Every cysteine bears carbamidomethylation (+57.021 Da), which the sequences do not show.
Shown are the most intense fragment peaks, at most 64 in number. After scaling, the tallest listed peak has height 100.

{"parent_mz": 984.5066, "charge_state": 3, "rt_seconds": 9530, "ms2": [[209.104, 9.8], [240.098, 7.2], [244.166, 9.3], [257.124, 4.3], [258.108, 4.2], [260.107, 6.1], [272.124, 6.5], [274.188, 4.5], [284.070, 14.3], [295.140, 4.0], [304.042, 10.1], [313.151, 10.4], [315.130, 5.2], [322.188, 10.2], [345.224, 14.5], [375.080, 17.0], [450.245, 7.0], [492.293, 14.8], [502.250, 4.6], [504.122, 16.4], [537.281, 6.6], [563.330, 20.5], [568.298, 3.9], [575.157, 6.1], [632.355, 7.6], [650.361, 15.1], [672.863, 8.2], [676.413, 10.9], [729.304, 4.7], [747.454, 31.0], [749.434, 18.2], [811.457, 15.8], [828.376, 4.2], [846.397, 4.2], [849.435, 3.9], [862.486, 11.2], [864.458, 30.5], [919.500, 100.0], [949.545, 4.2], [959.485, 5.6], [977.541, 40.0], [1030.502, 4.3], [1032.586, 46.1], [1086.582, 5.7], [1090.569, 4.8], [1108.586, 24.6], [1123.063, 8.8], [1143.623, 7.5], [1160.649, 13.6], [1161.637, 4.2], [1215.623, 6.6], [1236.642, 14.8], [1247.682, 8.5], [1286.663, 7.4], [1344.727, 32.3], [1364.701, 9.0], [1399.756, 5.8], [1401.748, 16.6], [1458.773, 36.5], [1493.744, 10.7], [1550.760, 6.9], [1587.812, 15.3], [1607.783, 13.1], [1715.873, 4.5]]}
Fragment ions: y2+ 274.19, y3+ 345.22, y4+ 492.29, y5+ 563.33, y6+ 676.41, y7+ 747.45, y8+ 862.49, y9+ 919.50, y10+ 1032.59, y11+ 1160.65, y12+ 1247.68, y13+ 1344.73, y13++ 672.86, y14+ 1401.75, y15+ 1458.77, y16+ 1587.81, y17+ 1715.87, b2+ 209.10, b3+ 322.19, b4+ 450.25, b5+ 537.28, b6+ 650.36, b7+ 749.43, b8+ 864.46, b9+ 977.54, b10+ 1108.59, b11+ 1236.64, b12+ 1364.70, b13+ 1493.74, b14+ 1550.76, b15+ 1607.78, y11-NH3+ 1143.62, y17-H2O++ 849.44, b6-H2O+ 632.36, b10-H2O+ 1090.57, a9+ 949.55, internal QE-H2O 240.10, internal QQ 257.12, internal QE 258.11, internal MQ 260.11, internal PSQ-H2O 295.14, internal PSQ 313.15, internal QEG 315.13
Top hit: AHLQSLVDLMQQEGGPSQIGDALAFAVR
P(correct): 0.99
Formula: C128H207N37O41S
Calculated monoisotopic mass: 2950.4971 Da
Precursor error: +0.3 ppm
Matched intensity: 80%
Bonds covered: 25 of 27
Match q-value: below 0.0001
From protein: von Willebrand factor (Vwf, Q8CIZ8)
Location: 1752-1779
Order not fixed by the main ion series: A1-H2, V27-R28
Further peaks fit a co-eluting peptide: CCAEANPPACYGTVLAEFQPLVEEPK, charge 3, m/z 984.11; its peaks: y2+ 244.17, y4+ 502.25, y7+ 811.46, y9+ 1086.58, y10+ 1215.62, y11+ 1286.66, y12+ 1399.76

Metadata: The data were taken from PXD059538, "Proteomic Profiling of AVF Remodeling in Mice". Organism of origin: Mus musculus. Sample conditions: material: inferior vena cava tissue; time: postoperative day 7. The digesting enzyme was trypsin. The experiment used Q Exactive HF as its mass spectrometer.